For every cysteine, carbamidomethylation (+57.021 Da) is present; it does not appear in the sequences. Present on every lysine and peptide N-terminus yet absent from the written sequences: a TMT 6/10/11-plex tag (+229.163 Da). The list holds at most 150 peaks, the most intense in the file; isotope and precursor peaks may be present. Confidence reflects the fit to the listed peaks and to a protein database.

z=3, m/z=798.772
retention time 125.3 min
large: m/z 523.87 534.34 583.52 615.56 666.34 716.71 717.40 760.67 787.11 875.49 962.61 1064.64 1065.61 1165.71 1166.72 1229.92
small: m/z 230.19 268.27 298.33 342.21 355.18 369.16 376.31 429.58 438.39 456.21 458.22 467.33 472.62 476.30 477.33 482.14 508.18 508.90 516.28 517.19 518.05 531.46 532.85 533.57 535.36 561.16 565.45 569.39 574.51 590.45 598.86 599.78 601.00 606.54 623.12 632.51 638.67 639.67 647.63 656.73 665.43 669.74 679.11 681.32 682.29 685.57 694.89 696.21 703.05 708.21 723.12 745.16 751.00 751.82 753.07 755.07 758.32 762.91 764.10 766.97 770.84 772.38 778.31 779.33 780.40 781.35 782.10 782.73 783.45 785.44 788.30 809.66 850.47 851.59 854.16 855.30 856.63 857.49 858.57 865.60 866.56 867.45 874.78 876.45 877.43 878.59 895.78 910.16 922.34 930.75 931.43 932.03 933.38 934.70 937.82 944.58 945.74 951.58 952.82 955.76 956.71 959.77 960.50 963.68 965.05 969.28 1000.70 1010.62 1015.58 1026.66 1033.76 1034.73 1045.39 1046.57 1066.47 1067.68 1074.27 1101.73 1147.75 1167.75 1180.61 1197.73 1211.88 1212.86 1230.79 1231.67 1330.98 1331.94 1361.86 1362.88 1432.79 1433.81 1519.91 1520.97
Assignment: EFEGSATITPVASPLMGTK, near certain, 99%
Chemical formula: C101[13C]8H178N22[15N]2O33S
Calculated mass: 2393.2918 Da
Intensity explained: 62%
Bond coverage: 12 of 18
Organism: Paratrimastix pyriformis
Neutral mass: 2393.294 Da
Order not shown by the fragments: E1-S5, P10-V11, P14-L15
Identified fragments: 583.52: b9^2+; 760.67: b13^2+; 615.56: y10^2+; 875.49: y6; 1165.71: b9; 534.34: y3; 1064.64: b8; 666.34: y11^2+; 1166.72: b9 13C; 962.61: y7; 1229.92: y10; 1065.61: b8 13C; 438.39: y6^2+; 876.45: y6 13C; 963.68: y7 13C; 865.60: b15^2+; 1230.79: y10 13C; 665.43: y4; 606.54: y10-18^2+; 681.32: b11^2+; 931.43: b16^2+; 477.33: y2; 376.31: y1; 933.38: b7-18; 482.14: y7^2+; 1033.76: y8; 951.58: b7; 1519.91: b13; 535.36: y3 13C; 574.51: b9-18^2+; 857.49: y6-18; 959.77: b17^2+; 623.12: b10-18^2+; 532.85: b8^2+; 850.47: b6; 516.28: y3-18; 779.33: b5; 1432.79: b12; 1520.97: b13 13C; 1433.81: b12 13C; 1034.73: y8 13C; 1361.86: b11; 517.19: y3-18 13C; 780.40: b5 13C; 851.59: b6 13C

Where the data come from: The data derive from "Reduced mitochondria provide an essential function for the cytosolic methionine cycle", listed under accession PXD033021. The sample derives from Paratrimastix pyriformis. Sample conditions: material: cells; tmt channels: differential centrifugation subcellular fractions (LOPIT). Protease for the digest: trypsin. Mass spectrometer Orbitrap Fusion, fragmentation CID. The fragment scans are low resolution (about ±0.5 m/z).